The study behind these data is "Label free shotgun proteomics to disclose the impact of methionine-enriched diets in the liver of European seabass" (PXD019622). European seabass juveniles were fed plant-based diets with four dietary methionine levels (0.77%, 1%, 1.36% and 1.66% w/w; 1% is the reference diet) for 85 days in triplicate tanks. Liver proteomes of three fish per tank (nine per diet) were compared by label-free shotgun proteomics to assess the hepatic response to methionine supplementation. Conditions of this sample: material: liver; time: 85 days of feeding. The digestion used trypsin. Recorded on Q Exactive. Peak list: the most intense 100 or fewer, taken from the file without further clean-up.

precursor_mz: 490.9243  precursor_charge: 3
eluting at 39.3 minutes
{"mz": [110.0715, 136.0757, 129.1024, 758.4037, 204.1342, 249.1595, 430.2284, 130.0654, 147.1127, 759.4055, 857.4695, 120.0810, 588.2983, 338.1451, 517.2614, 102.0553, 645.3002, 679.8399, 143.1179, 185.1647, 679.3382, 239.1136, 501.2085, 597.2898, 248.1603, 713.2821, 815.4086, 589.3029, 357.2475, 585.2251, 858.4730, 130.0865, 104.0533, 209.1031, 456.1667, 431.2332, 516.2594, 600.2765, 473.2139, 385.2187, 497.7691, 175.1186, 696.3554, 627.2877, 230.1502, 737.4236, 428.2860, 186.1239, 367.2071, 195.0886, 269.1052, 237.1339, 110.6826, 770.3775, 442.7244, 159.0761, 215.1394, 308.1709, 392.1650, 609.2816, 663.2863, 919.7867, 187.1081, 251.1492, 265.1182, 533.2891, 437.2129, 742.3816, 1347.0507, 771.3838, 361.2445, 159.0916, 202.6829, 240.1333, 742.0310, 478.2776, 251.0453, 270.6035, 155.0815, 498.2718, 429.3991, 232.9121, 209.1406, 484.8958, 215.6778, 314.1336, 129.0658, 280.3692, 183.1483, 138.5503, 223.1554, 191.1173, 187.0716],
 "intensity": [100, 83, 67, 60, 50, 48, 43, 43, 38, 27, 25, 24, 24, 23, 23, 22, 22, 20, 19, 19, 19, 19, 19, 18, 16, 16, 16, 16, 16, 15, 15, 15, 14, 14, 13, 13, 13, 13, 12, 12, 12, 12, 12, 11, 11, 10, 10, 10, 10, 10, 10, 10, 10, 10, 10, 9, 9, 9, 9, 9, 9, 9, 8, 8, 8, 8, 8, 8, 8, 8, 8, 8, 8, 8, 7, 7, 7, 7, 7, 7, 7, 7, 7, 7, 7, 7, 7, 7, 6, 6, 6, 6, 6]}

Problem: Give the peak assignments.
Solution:
y1: 147.1127
y2: 204.1342
y4: 430.2284
y5: 517.2614
y6: 588.2983
y8: 758.4037
y9: 857.4695
y10²⁺: 497.7691
y11²⁺: 533.2891
y13²⁺: 679.3382
b7: 770.3775
y1-H2O: 129.1024
y1-NH3: 130.0865
y2-H2O: 186.1239
y2-NH3: 187.1081
a2: 249.1595
internal AHV: 308.1709
internal SPE: 314.1336
internal EAH: 338.1451
internal EAHV: 437.2129
internal YEAH: 501.2085
imm(E): 102.0553
imm(H): 110.0715
imm(Y): 136.0757
y4 13C: 431.2332
y10²⁺ 13C: 498.2718
y6 13C: 589.3029
y13²⁺ 13C: 679.8399
y8 13C: 759.4055
b7 13C: 771.3838
y9 13C: 858.4730

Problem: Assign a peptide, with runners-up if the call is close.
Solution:
* IYEAHVGIASPEGK [99%]